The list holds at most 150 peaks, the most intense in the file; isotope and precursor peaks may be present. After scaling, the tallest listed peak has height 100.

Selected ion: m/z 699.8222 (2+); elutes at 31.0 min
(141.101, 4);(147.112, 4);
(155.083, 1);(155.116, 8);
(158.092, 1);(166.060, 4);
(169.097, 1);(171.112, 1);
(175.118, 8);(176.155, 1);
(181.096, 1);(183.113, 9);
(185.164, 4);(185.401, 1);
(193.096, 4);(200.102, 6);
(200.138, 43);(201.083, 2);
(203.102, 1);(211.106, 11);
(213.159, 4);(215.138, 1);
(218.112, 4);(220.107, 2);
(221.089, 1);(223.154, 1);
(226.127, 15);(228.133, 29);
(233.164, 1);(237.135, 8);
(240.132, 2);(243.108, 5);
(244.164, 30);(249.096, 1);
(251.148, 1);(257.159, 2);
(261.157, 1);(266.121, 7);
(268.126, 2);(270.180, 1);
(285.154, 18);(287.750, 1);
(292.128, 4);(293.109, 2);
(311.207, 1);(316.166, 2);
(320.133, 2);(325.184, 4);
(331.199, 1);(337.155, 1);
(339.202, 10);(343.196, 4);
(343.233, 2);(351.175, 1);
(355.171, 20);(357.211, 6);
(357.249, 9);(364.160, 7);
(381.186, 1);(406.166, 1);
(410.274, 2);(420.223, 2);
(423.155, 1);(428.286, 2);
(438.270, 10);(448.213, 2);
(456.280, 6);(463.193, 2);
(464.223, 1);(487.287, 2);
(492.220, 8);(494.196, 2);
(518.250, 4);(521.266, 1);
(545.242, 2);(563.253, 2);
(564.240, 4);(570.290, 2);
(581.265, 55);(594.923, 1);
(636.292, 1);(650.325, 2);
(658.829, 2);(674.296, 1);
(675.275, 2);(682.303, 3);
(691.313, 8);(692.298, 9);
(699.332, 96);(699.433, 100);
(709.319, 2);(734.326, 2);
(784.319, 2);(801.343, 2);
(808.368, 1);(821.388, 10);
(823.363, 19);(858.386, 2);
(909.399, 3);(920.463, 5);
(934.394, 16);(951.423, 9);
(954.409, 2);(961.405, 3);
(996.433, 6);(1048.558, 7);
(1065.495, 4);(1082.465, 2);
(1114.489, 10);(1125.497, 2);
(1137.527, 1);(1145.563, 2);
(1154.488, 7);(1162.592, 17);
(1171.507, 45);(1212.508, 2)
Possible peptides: {"NLGYQNQPEHQA": "99%"}
PTMs: none | Molecular formula: C59H87N19O21 | Precursor error: -1.8 ppm | Matched intensity: 43% | Cleavages seen: 8 of 11 | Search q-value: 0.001 | Peptide ends: one end was not made by the enzyme | Residues whose order the peaks leave open: N1-L2, P8-E9, Q11-A12
Fragment assignments: {"218.112": "y2 +QA", "355.171": "y3 +H", "581.265": "y5 +PE", "709.319": "y6 +Q", "823.363": "y7 +N", "951.423": "y8 +Q", "1114.489": "y9 +Y", "1171.507": "y10 +G", "228.133": "b2 +NL", "285.154": "b3 +G", "448.213": "b4 +Y", "200.102": "y2-H2O", "201.083": "y2-NH3", "563.253": "y5-H2O", "564.240": "y5-NH3", "692.298": "y6-NH3", "934.394": "y8-NH3", "1154.488": "y10-NH3", "211.106": "b2-NH3", "268.126": "b3-NH3", "801.343": "b7-NH3", "200.138": "a2", "257.159": "a3", "420.223": "a4", "691.313": "prec-NH3(2+)", "171.112": "internal-LG", "193.096": "internal-GY-CO", "221.089": "internal-GY", "243.108": "internal-QN", "266.121": "internal-HQ", "292.128": "internal-YQ", "364.160": "internal-PEH", "463.193": "internal-GYQN", "492.220": "internal-QPEH"}

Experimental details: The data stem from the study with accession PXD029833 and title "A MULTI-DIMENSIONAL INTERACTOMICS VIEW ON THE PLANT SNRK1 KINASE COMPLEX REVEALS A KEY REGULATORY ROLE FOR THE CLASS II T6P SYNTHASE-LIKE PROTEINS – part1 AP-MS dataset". Sample organism: Arabidopsis thaliana. Protein digestion was performed with trypsin.